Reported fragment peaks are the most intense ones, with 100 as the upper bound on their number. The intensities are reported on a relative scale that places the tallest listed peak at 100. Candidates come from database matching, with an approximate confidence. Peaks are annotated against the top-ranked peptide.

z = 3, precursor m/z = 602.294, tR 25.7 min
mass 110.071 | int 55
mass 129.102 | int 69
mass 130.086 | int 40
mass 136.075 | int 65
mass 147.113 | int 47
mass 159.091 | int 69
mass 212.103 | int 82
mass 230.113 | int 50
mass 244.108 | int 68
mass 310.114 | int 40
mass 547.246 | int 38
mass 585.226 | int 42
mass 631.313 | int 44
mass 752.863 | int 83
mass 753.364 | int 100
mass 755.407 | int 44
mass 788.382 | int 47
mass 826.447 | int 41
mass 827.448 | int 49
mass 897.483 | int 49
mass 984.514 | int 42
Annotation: 753.364 -> y13++ 13C, 752.863 -> y13++, 212.103 -> b3-H2O, 129.102 -> y1-H2O, 159.091 -> imm(W), 244.108 -> GW internal, 136.075 -> imm(Y), 230.113 -> b3, 897.483 -> y8, 147.113 -> y1, 788.382 -> y14++, 755.407 -> y6, 631.313 -> y11++, 984.514 -> y9, 826.447 -> y7, 130.086 -> y1-NH3
Shortlist:
  AGTAGWYNSAAFDKFAK (99%)
Modified residues: none; Monoisotopic mass: 1803.8580 Da; Bonds covered: 8 of 16; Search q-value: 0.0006; Measured neutral mass: 1803.860 Da

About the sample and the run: Metaproteomic analysis of biological traces recovered from historical garments to identify proteins from humans, microbes and other organisms. Thirteen textile samples were analysed. Enzyme used for proteolysis: trypsin. The peptides were measured on Orbitrap Astral.